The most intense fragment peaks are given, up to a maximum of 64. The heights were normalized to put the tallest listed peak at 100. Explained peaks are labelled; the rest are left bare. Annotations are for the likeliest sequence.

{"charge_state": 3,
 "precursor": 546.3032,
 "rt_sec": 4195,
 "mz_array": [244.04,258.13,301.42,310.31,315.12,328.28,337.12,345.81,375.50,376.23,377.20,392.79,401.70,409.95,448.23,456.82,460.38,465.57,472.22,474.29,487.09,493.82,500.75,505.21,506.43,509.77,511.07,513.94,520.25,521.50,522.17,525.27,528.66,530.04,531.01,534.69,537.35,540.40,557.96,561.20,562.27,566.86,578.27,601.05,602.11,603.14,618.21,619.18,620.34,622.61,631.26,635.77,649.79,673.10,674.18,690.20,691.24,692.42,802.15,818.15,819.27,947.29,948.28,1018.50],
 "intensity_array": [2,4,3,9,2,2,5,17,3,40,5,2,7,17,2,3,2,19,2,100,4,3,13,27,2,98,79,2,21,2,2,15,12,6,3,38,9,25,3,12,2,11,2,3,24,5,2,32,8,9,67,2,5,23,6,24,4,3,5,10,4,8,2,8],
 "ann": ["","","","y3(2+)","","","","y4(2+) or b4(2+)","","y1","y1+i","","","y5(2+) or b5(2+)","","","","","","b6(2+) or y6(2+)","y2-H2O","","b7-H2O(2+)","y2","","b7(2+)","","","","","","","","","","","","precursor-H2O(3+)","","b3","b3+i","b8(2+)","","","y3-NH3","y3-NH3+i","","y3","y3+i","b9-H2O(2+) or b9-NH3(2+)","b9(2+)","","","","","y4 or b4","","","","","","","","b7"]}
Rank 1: [TMT6plex]-AFIEQEANEK[TMT6plex]
Confidence in the match: 0.99
Calculated mass: 1635.8874 Da
Cleavages seen: 4 of 9
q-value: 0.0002

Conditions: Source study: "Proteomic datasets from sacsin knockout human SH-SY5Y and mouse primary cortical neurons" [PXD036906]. Source species: Mus musculus. Proteins were subjected to digestion with trypsin. Ions fragmented via CID. Fragments were measured at unit resolution, so match them within 0.5 m/z.